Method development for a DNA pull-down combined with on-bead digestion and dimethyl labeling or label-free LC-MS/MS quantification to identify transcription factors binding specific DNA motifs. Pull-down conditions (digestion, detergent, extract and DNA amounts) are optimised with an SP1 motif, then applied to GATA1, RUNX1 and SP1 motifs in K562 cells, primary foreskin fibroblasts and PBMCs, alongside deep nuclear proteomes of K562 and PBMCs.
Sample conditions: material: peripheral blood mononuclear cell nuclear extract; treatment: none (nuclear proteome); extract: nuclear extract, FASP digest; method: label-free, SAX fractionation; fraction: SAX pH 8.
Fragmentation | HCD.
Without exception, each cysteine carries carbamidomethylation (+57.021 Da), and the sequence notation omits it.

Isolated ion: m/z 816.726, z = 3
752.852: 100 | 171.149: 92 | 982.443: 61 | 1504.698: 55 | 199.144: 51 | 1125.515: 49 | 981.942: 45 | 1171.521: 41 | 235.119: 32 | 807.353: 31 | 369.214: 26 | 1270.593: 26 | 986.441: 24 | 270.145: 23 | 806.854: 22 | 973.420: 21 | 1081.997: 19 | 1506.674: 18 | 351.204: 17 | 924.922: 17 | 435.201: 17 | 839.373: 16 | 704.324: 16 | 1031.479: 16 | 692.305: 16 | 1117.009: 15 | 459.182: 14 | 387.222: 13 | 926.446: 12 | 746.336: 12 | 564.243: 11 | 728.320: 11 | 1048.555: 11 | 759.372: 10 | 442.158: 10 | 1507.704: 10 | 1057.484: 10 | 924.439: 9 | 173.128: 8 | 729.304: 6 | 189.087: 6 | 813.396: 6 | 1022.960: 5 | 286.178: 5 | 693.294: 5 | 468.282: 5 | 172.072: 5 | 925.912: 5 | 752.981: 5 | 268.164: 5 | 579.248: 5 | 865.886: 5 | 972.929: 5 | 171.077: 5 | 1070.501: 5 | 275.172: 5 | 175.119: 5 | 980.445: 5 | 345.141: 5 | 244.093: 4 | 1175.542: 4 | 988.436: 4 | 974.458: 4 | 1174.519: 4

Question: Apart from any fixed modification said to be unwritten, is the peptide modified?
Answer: No, nothing to report.

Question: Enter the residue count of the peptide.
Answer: 21 residues long.

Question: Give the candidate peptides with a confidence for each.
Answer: VVSTVNTQDPHVNAFFQECQK
Estimated confidence: almost certain, 99%

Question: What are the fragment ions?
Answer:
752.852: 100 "y12²⁺" | 171.149: 92 "a2" | 982.443: 61 "y16²⁺ M+1" | 1504.698: 55 "y12" | 199.144: 51 "b2" | 1125.515: 49 "y19²⁺" | 981.942: 45 "y16²⁺" | 1171.521: 41 "y9" | 235.119: 32 "int(PH)" | 807.353: 31 "n/a" | 369.214: 26 "b4-H2O" | 1270.593: 26 "y10" | 986.441: 24 "y7" | 270.145: 23 "n/a" | 806.854: 22 "n/a" | 973.420: 21 "y16-NH3²⁺" | 1081.997: 19 "y18²⁺" | 1506.674: 18 "n/a" | 351.204: 17 "n/a" | 924.922: 17 "y15²⁺" | 435.201: 17 "y3" | 839.373: 16 "y6" | 704.324: 16 "y11²⁺" | 1031.479: 16 "y17²⁺" | 692.305: 16 "y5" | 1117.009: 15 "y19-NH3²⁺" | 459.182: 14 "int(NTQD)" | 387.222: 13 "b4" | 926.446: 12 "b9-H2O" | 746.336: 12 "n/a" | 564.243: 11 "y4" | 728.320: 11 "n/a" | 1048.555: 11 "n/a" | 759.372: 10 "n/a" | 442.158: 10 "n/a" | 1507.704: 10 "n/a" | 1057.484: 10 "y8" | 924.439: 9 "n/a" | 173.128: 8 "n/a" | 729.304: 6 "n/a" | 189.087: 6 "int(ST)" | 813.396: 6 "n/a" | 1022.960: 5 "y17-NH3²⁺" | 286.178: 5 "b3" | 693.294: 5 "n/a" | 468.282: 5 "b5-H2O" | 172.072: 5 "n/a" | 925.912: 5 "n/a" | 752.981: 5 "n/a" | 268.164: 5 "b3-H2O" | 579.248: 5 "n/a" | 865.886: 5 "y14-NH3²⁺" | 972.929: 5 "y16-H2O²⁺" | 171.077: 5 "int(ST-H2O)" | 1070.501: 5 "n/a" | 275.172: 5 "y2" | 175.119: 5 "n/a" | 980.445: 5 "n/a" | 345.141: 5 "int(TQD)" | 244.093: 4 "int(QD)" | 1175.542: 4 "n/a" | 988.436: 4 "n/a" | 974.458: 4 "n/a" | 1174.519: 4 "n/a"

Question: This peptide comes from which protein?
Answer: Dedicator of cytokinesis protein 10 (DOCK10, Q96BY6), residues 849 to 869.

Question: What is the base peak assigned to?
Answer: m/z 752.852 is due to y12²⁺, that is, the last 12 residues (PHVNAFFQECQK), charge 2+.

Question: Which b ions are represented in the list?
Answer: b2, b3 and b4.